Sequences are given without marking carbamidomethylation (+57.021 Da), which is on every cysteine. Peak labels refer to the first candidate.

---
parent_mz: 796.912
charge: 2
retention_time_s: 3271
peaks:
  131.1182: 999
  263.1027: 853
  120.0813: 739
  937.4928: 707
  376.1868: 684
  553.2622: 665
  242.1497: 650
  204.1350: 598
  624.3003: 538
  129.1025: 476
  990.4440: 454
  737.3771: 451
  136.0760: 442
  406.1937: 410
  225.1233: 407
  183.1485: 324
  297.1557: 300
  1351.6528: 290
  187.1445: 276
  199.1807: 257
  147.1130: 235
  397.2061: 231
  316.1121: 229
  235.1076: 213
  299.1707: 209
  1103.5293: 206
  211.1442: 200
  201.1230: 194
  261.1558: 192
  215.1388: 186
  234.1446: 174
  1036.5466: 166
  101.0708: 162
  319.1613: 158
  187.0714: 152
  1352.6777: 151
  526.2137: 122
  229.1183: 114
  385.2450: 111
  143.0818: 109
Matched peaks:
y1 +K: 147.1130
y2 +G: 204.1350
y3 +D: 319.1613
y4 +S: 406.1937
y5 +F: 553.2622
y6 +A: 624.3003
y7 +L: 737.3771
y9 +SI: 937.4928
y13: 1351.6528
b2 +LQ: 242.1497
b3 +G: 299.1707
y1-H2O: 129.1025
b2-NH3: 225.1233
internal GE: 187.0714
internal SI: 201.1230
internal EV: 229.1183
internal FS: 235.1076
internal GEE: 316.1121
internal SILA: 385.2450
imm(Q): 101.0708
imm(F): 120.0813
Sequences that fit:
1. LQGEEVSILAFSDGK (prob. 99%)
Elemental formula: C70H113N17O25; Calculated mass: 1591.8094 Da; Share of listed intensity explained: 55%; Backbone bonds with an ion: 10 of 14; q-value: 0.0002; Measured neutral mass: 1591.809 Da; Residues the ladder does not order: L1-Q2, E4-V6, S7-I8

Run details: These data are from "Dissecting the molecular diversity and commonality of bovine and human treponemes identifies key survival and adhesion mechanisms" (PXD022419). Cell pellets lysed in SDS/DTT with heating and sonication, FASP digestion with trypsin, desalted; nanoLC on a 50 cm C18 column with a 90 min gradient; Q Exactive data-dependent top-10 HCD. Proteins were digested with trypsin. The instrument used was Q Exactive.